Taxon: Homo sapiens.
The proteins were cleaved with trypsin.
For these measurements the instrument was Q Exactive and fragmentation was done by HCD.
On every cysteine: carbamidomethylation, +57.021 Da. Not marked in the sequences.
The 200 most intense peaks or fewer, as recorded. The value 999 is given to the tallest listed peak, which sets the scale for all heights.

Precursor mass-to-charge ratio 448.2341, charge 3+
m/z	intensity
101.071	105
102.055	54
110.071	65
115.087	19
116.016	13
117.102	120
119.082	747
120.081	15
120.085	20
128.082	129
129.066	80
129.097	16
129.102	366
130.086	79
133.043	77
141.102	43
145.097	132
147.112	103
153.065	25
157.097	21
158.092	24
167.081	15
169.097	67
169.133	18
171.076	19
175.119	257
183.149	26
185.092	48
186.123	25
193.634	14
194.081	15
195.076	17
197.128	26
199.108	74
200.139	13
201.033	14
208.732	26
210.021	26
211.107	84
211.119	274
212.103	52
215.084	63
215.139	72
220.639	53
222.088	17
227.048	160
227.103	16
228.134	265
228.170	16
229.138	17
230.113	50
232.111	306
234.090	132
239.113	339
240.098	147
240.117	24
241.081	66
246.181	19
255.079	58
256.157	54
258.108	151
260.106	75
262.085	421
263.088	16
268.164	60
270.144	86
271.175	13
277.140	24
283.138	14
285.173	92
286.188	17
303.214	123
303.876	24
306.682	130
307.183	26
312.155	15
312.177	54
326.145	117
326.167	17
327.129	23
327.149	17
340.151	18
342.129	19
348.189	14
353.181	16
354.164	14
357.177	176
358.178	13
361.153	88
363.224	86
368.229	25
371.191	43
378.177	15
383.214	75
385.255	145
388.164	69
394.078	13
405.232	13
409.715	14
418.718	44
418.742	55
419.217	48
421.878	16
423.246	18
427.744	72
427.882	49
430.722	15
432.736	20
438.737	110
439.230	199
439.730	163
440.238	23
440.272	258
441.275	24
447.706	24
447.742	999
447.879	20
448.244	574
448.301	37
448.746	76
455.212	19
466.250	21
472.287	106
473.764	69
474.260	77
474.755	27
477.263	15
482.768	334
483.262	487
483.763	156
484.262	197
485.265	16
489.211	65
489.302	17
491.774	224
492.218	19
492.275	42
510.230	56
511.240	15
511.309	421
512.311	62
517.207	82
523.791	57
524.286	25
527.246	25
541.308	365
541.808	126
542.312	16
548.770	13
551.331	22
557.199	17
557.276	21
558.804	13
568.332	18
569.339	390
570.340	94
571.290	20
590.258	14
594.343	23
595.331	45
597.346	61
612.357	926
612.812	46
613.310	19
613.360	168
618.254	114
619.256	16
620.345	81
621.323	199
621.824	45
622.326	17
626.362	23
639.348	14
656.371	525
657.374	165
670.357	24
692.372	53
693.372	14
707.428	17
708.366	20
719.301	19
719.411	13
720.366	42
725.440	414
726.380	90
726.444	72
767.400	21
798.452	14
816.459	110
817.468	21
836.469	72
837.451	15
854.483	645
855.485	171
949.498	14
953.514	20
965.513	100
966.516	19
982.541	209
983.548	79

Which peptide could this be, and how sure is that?
TCVQEITAHRK
Posterior probability: 0.99

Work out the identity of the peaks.
612.357: y5
854.483: y7
483.262: y8-NH3^2+
511.309: y4
262.085: b2
725.440: y6
129.102: y1-H2O
541.308: y9^2+
482.768: y8-H2O^2+
232.111: internal CV-CO
228.134: internal VQ
440.272: y3
491.774: y8^2+
982.541: y8
621.323: y10^2+
357.177: internal VQE
855.485: y7 isotope
613.360: y5 isotope
483.763: y8-NH3^2+ isotope
258.108: internal QE
240.098: internal QE-H2O
234.090: a2
306.682: y5^2+
541.808: y9^2+ isotope
303.214: y2
618.254: b5
101.071: Imm-Q
147.112: y1
965.513: y8-NH3
361.153: b3
363.224: y6^2+
517.207: internal CVQE
983.548: y8 isotope
130.086: y1-NH3
133.043: Imm-C(cam)
260.106: internal CV
726.444: y6 isotope
427.744: y7^2+
836.469: y7-H2O
215.139: internal IT
388.164: internal CVQ
489.211: b4
110.071: Imm-H
512.311: y4 isotope
418.742: y7-H2O^2+
256.157: y4^2+
102.055: Imm-E
220.639: y3^2+
230.113: internal QE-CO
612.812: y10-NH3^2+
621.824: y10^2+ isotope
595.331: y5-NH3
371.191: internal QEI
492.275: y8^2+ isotope
307.183: y5^2+ isotope
197.128: internal IT-H2O
441.275: y3 isotope
594.343: y5-H2O
466.250: internal TAHR
613.310: y10-NH3^2+ isotope
966.516: y8-NH3 isotope
423.246: y3-NH3
229.138: internal VQ isotope
286.188: y2-NH3
707.428: y6-H2O
622.326: y10^2+ 2nd isotope
263.088: b2 isotope
353.181: internal QEI-H2O
542.312: y9^2+ 2nd isotope
619.256: b5 isotope
837.451: y7-NH3
590.258: a5
358.178: internal VQE isotope
200.139: internal VQ-CO

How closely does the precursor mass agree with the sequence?
We calculate m/z 448.2347, so the error is -1.4 ppm.

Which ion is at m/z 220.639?
m/z 220.639 corresponds to y3^2+, i.e. the last 3 residues (HRK), charge 2+.